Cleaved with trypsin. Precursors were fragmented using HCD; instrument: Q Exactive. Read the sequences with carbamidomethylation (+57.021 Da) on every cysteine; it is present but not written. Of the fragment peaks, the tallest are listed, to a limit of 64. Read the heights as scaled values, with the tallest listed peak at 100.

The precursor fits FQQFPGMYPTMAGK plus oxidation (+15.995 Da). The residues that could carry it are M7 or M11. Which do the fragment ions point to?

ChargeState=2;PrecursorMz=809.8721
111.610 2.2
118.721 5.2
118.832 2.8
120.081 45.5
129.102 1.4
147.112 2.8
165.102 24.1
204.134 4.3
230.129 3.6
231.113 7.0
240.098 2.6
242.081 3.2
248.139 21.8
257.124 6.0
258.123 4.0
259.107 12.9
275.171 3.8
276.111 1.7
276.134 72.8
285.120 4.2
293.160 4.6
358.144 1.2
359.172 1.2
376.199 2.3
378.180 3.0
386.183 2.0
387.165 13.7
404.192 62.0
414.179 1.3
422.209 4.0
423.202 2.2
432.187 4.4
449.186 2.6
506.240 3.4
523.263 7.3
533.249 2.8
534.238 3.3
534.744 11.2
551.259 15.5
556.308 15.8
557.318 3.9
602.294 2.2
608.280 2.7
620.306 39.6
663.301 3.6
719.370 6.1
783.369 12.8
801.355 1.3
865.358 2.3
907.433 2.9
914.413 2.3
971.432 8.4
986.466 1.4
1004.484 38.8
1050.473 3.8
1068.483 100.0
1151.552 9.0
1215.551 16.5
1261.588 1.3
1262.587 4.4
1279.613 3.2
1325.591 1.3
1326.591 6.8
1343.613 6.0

The modification must be on M11, not on M7, to fit y4 at 422.209, y6 at 620.306 and y7 at 783.369. The residue carrying it is M11: FQQFPGMYPTM(ox)AGK.

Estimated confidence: very strong
Fragment matches:
ion	m/z
immonium F	120.08
y1-H2O	129.10
y1	147.11
y2	204.13
a2	248.14
int. QQ	257.12
b2-H2O	258.12
b2-NH3	259.11
y3	275.17
b2	276.13
a3	376.20
b3-H2O	386.18
b3-NH3	387.17
b3	404.19
y4	422.21
int. PGMY	449.19
a4	523.26
b4-H2O	533.25
b4-NH3	534.24
y10^2+	534.74
b4	551.26
y6-CH4SO	556.31
y6-H2O	602.29
y11^2+	608.28
y6	620.31
y12-H2O^2+	663.30
y7-CH4SO	719.37
y7	783.37
parent-NH3^2+	801.36
y9-CH4SO	907.43
y8	914.41
y9	971.43
y10-CH4SO	1004.48
y10-H2O	1050.47
y10	1068.48
y11-CH4SO	1151.55
y11	1215.55
y12-CH4SO	1279.61
y12-H2O	1325.59
y12-NH3	1326.59
y12	1343.61